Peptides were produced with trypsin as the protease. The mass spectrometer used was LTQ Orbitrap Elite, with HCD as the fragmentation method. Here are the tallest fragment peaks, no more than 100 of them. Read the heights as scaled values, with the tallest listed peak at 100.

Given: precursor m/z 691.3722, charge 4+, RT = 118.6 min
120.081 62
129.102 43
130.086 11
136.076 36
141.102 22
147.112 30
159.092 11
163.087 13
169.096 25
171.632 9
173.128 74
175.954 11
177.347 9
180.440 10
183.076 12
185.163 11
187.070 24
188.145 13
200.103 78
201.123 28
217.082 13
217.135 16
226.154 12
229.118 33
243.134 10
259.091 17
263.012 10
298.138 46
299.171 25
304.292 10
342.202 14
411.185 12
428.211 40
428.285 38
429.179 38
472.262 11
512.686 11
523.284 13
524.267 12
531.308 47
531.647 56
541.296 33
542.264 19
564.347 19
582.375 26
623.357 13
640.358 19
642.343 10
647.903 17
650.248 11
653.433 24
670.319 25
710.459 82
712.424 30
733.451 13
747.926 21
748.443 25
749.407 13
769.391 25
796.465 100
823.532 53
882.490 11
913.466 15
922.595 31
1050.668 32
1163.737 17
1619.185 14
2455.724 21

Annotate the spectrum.
y1 = 147.112, y4 = 428.285, y6 = 653.433, y7 = 710.459, y8 = 823.532, y9 = 922.595, y10 = 1050.668, y11 = 1163.737, y11^2 = 582.375, y12^2 = 647.903, y13^2 = 712.424, y14^2 = 747.926, y15^2 = 796.465, y15^3 = 531.308, b2 = 200.103, b3 = 299.171, b4 = 428.211, b5 = 541.296, b6 = 640.358, b9 = 913.466, y1-18 = 129.102, y1-17 = 130.086, b2-17 = 183.076, b4-17 = 411.185, b5-18 = 523.284, b5-17 = 524.267, internal-PA-28 = 141.102, internal-PA = 169.096, internal-VT-28 = 173.128, internal-GE = 187.070, internal-VT = 201.123, internal-TD = 217.082, internal-PK = 226.154, internal-VE = 229.118, internal-EI = 243.134, internal-EE = 259.091, internal-EPA = 298.138, internal-VEI = 342.202, internal-PAEM = 429.179, internal-PAEMI = 542.264, internal-PAEMIQ = 670.319, y15^3 13C = 531.647

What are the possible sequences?
AQVEIVTDGEEPAEMIQVLGPKPALK
Estimated confidence: 99%

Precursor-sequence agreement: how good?
The calculated m/z comes out at 691.3716, for an error of +0.9 ppm.

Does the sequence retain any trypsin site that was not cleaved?
Zero.

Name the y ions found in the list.
y1, y4, y6, y7, y8, y9, y10, y11, y12, y13, y14 and y15.

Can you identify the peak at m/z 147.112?
The ion observed at m/z 147.112 is y1. It represents the last residue (K), charge 1+.